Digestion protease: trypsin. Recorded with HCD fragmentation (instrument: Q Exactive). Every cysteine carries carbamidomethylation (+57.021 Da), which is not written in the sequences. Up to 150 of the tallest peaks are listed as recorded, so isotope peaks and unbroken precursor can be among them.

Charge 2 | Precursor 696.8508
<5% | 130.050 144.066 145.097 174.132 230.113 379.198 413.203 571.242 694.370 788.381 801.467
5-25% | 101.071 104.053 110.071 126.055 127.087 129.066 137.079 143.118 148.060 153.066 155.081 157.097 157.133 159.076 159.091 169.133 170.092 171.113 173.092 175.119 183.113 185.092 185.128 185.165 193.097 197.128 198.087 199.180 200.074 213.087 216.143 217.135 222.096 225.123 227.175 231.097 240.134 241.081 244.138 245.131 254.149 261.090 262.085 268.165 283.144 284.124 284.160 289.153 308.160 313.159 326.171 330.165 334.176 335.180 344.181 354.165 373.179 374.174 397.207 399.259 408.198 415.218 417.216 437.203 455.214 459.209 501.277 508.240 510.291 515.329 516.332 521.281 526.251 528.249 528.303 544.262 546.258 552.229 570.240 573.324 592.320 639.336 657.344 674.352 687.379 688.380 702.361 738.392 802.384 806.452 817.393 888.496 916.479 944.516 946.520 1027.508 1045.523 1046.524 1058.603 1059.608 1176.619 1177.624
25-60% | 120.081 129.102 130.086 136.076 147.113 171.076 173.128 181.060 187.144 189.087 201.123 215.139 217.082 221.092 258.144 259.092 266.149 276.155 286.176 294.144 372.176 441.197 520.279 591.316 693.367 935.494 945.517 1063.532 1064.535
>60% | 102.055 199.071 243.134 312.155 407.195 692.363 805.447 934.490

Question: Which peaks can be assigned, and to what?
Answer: y1 147.11; y2 276.16; y3 407.20; y4 520.28; y5 591.32; y6 692.36; y7 805.45; y8 934.49; y9 1063.53; y10 1176.62; b2 217.08; b3 330.17; b4 459.21; b7 802.38; y1-H2O 129.10; y1-NH3 130.09; y2-H2O 258.14; y6-H2O 674.35; y8-H2O 916.48; y9-H2O 1045.52; b2-H2O 199.07; b3-H2O 312.16; b4-H2O 441.20; b5-H2O 570.24; a1 102.06; a2 189.09; internal-TA-CO 145.10; internal-TA-H2O 155.08; internal-AL-CO 157.13; internal-TA 173.09; internal-SL-CO 173.13; internal-SL-H2O 183.11; internal-AL 185.13; internal-IT-CO 187.14; internal-IT-H2O 197.13; internal-SL 201.12; internal-IT 215.14; internal-LM-CO 217.14; internal-LE-H2O 225.12; internal-EQ(deam)-CO 231.10; internal-EQ(deam)-H2O 241.08; internal-LE 243.13; internal-LM 245.13; internal-EQ(deam) 259.09; internal-ME 261.09; internal-ITA-H2O 268.17; internal-ITA 286.18; internal-Q(deam)IT-H2O 326.17; internal-Q(deam)IT 344.18; internal-LEQ(deam)-H2O 354.17; internal-LEQ(deam) 372.18; internal-LME 374.17; internal-ITAL 399.26; internal-Q(deam)ITA 415.22; internal-TALM 417.22; imm(M) 104.05; internal-SL-CO iso1 174.13; b2-H2O iso1 200.07; internal-IT iso1 216.14; internal-LE iso1 244.14; b3-H2O iso1 313.16; internal-LEQ(deam) iso1 373.18; y3 iso1 408.20; y4 iso1 521.28; b5-H2O iso1 571.24; y5 iso1 592.32; y6 iso1 693.37; y6 iso2 694.37; y7 iso1 806.45; y8 iso1 935.49; y9-H2O iso1 1046.52; y9 iso1 1064.54; y10 iso1 1177.62

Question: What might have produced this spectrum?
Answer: ESLEQ(deam)ITALMEK
Confidence in the match: 0.99

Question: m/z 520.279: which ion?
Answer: The peak at m/z 520.279 belongs to y4, i.e. the last 4 residues (LMEK), charge 1+.

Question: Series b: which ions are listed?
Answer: b2, b3, b4 and b7.

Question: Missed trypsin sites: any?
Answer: No missed sites.

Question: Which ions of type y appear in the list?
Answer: y1, y2, y3, y4, y5, y6, y7, y8, y9 and y10.